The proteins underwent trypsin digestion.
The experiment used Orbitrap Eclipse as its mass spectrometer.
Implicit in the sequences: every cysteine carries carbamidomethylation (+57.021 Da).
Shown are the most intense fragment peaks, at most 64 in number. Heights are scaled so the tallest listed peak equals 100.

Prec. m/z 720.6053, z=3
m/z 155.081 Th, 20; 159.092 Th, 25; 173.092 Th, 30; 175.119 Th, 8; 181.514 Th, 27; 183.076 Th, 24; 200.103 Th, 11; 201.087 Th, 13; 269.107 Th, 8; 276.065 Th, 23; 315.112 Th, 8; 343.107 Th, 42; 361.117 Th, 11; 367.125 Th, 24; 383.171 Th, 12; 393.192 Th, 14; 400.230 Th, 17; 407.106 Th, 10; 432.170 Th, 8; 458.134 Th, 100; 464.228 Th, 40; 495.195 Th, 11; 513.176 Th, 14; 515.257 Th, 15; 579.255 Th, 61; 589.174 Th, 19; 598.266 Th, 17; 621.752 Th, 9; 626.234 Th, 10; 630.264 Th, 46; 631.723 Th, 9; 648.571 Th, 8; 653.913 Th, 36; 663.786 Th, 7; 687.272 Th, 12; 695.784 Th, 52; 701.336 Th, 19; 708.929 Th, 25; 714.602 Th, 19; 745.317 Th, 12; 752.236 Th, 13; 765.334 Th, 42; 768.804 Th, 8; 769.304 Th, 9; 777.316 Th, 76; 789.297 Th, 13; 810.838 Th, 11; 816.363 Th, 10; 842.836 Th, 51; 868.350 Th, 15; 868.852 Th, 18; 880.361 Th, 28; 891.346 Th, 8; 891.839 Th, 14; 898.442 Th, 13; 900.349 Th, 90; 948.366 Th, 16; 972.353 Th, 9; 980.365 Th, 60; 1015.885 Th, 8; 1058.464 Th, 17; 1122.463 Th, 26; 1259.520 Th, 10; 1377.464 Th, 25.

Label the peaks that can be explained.
| m/z | ion |
|---|---|
| 175.119 | y(1)+ +R |
| 393.192 | y(3)+ +AM[+15.9949] |
| 464.228 | y(4)+ +A |
| 579.255 | y(5)+ +D |
| 765.334 | y(6)+ +W |
| 383.171 | y(6)++ |
| 880.361 | y(7)+ +D |
| 1122.463 | y(9)+ +NQ |
| 1259.520 | y(10)+ +H |
| 630.264 | y(10)++ |
| 695.784 | y(11)++ +M |
| 777.316 | y(12)++ +Y |
| 842.836 | y(13)++ +M |
| 900.349 | y(14)++ +D |
| 980.365 | y(15)++ +C |
| 653.913 | y(15)+++ |
| 1015.885 | y(16)++ +A |
| 201.087 | b(2)+ +EA |
| 361.117 | b(3)+ +C |
| 400.230 | y(4)-CH4SO+ |
| 515.257 | y(5)-CH4SO+ |
| 701.336 | y(6)-CH4SO+ |
| 816.363 | y(7)-CH4SO+ |
| 432.170 | y(7)-NH3++ |
| 1058.464 | y(9)-CH4SO+ |
| 598.266 | y(10)-CH4SO++ |
| 621.752 | y(10)-NH3++ |
| 663.786 | y(11)-CH4SO++ |
| 687.272 | y(11)-NH3++ |
| 745.317 | y(12)-CH4SO++ |
| 768.804 | y(12)-NH3++ |
| 810.838 | y(13)-CH4SO++ |
| 868.350 | y(14)-CH4SO++ |
| 891.346 | y(14)-H2O++ |
| 891.839 | y(14)-NH3++ |
| 948.366 | y(15)-CH4SO++ |
| 183.076 | b(2)-H2O+ |
| 343.107 | b(3)-H2O+ |
| 458.134 | b(4)-H2O+ |
| 589.174 | b(5)-H2O+ |
| 752.236 | b(6)-H2O+ |
| 631.723 | b(10)-H2O++ |
| 1377.464 | b(11)-H2O+ |
| 173.092 | a(2)+ |
| 714.602 | p-H2O+++ |
| 269.107 | internal MH |
| 276.065 | internal CD |
| 407.106 | internal CDM |
| 495.195 | internal HNQD |
| 159.092 | imm. W |
| 769.304 | y(12)-NH3++ isotope |
| 868.852 | y(14)-CH4SO++ isotope |

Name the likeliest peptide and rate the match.
EACDMYMHNQDWDAAM[+15.9949]R
Conf.: 0.99